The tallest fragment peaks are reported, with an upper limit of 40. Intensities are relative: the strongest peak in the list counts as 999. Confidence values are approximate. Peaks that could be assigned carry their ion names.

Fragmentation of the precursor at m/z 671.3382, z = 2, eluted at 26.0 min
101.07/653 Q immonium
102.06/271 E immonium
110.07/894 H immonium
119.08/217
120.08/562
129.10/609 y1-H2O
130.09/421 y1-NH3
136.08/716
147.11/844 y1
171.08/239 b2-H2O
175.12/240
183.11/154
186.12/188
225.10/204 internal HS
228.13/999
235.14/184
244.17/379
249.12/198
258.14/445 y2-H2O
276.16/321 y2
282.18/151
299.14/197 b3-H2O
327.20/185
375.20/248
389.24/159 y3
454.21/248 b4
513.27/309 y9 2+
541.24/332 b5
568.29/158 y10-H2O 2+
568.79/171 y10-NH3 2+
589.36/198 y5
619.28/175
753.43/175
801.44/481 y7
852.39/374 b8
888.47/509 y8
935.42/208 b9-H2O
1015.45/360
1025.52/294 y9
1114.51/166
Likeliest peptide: STQHSPDVTLEK (prob. 99%)
Mass error: +3.5 ppm | Cleavages seen: 8 of 11 | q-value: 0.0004 | Peptide ends: one end was not made by the enzyme

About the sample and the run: The peptides result from digestion with trypsin. Method used for fragmentation: HCD.